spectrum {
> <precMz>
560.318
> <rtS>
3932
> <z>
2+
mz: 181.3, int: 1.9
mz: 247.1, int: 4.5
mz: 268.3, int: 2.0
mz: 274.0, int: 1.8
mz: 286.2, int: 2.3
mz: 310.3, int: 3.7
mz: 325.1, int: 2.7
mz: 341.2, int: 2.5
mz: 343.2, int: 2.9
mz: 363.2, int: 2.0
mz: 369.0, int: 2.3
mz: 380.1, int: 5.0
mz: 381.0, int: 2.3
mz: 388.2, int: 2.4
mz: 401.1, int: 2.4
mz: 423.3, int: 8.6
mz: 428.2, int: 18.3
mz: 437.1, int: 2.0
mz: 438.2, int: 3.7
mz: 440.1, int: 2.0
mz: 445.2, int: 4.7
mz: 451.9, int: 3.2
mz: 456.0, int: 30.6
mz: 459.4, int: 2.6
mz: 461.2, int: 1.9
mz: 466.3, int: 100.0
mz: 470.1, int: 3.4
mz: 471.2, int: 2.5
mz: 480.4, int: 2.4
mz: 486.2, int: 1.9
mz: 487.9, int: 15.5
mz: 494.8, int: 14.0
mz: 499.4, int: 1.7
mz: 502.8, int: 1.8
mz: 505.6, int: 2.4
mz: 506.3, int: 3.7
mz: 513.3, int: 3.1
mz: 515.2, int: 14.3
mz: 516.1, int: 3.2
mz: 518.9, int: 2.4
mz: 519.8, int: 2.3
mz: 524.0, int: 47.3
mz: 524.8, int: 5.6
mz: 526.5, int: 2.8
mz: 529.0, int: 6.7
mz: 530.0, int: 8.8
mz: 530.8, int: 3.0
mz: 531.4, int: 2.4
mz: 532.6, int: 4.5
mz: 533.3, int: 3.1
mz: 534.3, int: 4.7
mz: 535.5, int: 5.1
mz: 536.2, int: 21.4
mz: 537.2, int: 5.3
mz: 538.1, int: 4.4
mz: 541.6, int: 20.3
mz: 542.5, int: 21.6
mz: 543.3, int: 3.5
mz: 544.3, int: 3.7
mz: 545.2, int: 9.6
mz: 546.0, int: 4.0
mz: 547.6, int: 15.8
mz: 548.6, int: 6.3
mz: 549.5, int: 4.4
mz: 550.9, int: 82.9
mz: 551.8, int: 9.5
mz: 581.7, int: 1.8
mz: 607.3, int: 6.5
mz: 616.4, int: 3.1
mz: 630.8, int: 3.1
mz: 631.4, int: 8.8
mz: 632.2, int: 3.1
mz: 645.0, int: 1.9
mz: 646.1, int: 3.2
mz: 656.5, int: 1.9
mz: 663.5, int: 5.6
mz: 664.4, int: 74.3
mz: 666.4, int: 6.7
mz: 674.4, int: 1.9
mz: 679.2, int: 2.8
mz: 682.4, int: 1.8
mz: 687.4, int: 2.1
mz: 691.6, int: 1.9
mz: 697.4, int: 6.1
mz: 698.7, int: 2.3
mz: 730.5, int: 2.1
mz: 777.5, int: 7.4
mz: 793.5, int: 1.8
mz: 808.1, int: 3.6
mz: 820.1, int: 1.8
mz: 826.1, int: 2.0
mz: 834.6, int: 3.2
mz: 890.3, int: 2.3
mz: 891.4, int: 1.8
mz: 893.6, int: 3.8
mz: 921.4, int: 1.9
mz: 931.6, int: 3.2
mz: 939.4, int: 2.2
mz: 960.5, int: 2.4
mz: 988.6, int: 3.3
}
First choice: MGPGIGAILER[Label:13C(6)]
Estimated confidence: near certain, 99%
Also possible: -
Modifications: a heavy SILAC label on R11; Elemental formula: C42[13C]6H84N14O14S; Calculated monoisotopic mass: 1118.6213 Da; Bond coverage: 9 of 10; Species: Mus musculus; Precursor neutral mass: 1118.621 Da; Residues whose order the peaks leave open: L9-E10
What each peak is:
m/z 286.2: b3+
m/z 325.1: b4-H2O+
m/z 343.2: b4+
m/z 423.3: y3+
m/z 428.2: a5+
m/z 438.2: b5-H2O+
m/z 456.0: b5+
m/z 466.3: y9++
m/z 494.8: y10++
m/z 513.3: b6+
m/z 536.2: y4+
m/z 537.2: y4+ 13C
m/z 550.9: precursor-H2O++
m/z 607.3: y5+
m/z 664.4: y6+
m/z 679.2: b8-H2O+
m/z 697.4: b8+
m/z 777.5: y7+
m/z 931.6: y9+
m/z 939.4: b10+
m/z 988.6: y10+

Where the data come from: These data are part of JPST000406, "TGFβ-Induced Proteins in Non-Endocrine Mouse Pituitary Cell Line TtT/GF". The sample was prepared from Mus musculus. Recorded for this sample: strain: TtT/GF; material: cultured cells; silac mix: vehicle (light) and SB431542 TGFβ receptor I inhibitor (heavy); fraction: fraction 10. Proteolysis was carried out with trypsin. Acquisition instrument: LTQ Orbitrap. Expect fragment mass errors of up to 0.5 m/z.